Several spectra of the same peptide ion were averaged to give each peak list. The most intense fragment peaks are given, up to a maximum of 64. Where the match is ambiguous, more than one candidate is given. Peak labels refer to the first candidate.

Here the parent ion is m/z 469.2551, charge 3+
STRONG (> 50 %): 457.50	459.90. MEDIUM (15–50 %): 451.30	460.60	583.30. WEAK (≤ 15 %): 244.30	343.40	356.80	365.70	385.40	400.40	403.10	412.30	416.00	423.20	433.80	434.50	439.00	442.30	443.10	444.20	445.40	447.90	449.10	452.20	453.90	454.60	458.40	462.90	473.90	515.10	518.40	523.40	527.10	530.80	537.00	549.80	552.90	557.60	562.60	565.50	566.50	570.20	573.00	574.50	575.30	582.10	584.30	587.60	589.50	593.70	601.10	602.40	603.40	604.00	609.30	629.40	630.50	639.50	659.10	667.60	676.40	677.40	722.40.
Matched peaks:
| m/z | ion |
|---|---|
| 442.30 | y4 |
| 676.40 | y6 +SF |
| 447.90 | y8 2+ +AM[+15.9949] |
| 583.30 | b7 |
| 356.80 | b8-H2O 2+ |
| 573.00 | b12-H2O 2+ |
| 443.10 | y4 13C |
| 584.30 | b7 13C |
| 677.40 | y6 13C |
Peptide: AGKPGTAM[+15.9949]SFVVPK
Posterior probability: 99%
Also possible: none in contention
Modifications: oxidation on M8
Formula: C63H104N16O18S
Calculated monoisotopic mass: 1404.7435 Da
Intensity explained: 17%
Source protein: ATP-dependent RNA helicase dbp9 (dbp9, O60080)
Protein positions: 420-433
Taxon: Schizosaccharomyces pombe
Order not shown by the fragments: A1-T6, S9-F10, V11-K14

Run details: Species sampled: Schizosaccharomyces pombe. Fragmented using CID. Expect fragment mass errors of up to 0.5 m/z.